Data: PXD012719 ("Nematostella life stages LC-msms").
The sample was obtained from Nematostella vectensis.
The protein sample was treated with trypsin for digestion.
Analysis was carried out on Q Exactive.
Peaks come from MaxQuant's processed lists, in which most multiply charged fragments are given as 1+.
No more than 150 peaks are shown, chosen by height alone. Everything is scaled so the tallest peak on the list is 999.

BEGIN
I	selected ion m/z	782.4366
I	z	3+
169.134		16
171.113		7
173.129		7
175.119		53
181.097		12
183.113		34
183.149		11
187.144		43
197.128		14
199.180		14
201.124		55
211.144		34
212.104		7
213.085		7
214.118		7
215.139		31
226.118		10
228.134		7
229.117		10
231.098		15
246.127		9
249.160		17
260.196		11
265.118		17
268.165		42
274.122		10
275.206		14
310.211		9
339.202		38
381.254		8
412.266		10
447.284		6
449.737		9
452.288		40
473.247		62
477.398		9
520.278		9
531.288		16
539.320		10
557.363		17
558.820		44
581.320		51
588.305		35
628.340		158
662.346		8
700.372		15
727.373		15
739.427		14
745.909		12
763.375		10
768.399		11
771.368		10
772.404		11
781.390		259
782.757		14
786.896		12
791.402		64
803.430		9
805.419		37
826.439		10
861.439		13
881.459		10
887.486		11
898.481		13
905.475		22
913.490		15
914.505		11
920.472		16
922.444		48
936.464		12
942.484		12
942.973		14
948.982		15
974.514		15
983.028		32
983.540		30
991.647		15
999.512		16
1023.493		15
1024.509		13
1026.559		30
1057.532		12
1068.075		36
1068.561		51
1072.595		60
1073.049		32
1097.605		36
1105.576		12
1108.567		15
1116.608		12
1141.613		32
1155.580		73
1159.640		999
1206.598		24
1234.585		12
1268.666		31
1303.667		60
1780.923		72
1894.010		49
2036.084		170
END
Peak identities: 275.206 (y2), 412.266 (y3), 739.427 (y7), 1068.561 (y10), 1155.580 (y11), 1268.666 (y12), 727.373 (y14^2), 826.439 (y16^2), 1780.923 (y17), 1894.010 (y18), 983.028 (y19^2), 2036.084 (y20), 1068.075 (y21^2), 1116.608 (y22^2), 211.144 (b2), 310.211 (b3), 452.288 (b5), 768.399 (y15-17^2), 974.514 (y19-17^2), 183.149 (a2), 268.165 (internal-PVA), 339.202 (internal-PVAA)
Best candidate: IPVAAIEVVNAISNNTGGNVHKK
Certainty: confident
Other possibilities: none found
Modified residues: none
Chemical formula: C102H173N31O32
Calculated mass: 2344.2863 Da
Share of listed intensity explained: 21%
Backbone bonds with an ion: 14 of 22
Observed mass: 2344.288 Da